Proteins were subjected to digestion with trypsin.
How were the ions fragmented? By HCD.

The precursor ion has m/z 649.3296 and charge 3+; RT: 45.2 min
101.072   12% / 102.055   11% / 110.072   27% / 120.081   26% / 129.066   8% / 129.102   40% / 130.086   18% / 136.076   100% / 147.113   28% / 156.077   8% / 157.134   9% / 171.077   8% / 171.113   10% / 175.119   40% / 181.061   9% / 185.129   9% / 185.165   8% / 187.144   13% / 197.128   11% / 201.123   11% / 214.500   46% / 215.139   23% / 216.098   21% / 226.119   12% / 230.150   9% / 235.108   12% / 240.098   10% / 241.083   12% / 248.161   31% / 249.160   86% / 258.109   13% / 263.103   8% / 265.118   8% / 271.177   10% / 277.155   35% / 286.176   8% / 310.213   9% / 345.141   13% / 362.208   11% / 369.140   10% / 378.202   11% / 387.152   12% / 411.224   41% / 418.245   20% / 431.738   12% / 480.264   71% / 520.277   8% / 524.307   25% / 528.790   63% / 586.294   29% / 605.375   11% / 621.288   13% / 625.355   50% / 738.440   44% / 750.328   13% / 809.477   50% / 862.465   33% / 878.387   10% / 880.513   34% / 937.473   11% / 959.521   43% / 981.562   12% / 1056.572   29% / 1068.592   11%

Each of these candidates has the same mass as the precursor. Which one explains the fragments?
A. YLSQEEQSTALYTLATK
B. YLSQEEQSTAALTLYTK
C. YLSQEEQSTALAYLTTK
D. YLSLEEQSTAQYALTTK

Answer: B
Match counts for b and y ions: 10 for A, 14 for B, 11 for C and 3 for D.

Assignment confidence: 99%
Assigned peaks:
101.07  Q immonium
102.06  E immonium
129.10  y1-H2O
130.09  y1-NH3
136.08  Y immonium
147.11  y1
157.13  AL-CO internal
185.13  AL internal
187.14  LT-CO internal
197.13  LT-H2O internal
201.12  LS internal
215.14  LT internal
216.10  SQ internal
230.15  y2-H2O
240.10  QE-H2O internal
248.16  y2
249.16  a2
258.11  QE internal
265.12  YT internal
277.16  b2
286.18  ALT internal
345.14  SQE internal
369.14  QEE-H2O internal
378.20  TLY internal
387.15  QEE internal
411.22  y3
524.31  y4
621.29  b5
625.36  y5
738.44  y6
750.33  b6
809.48  y7
878.39  b7
880.51  y8
981.56  y9
1068.59  y10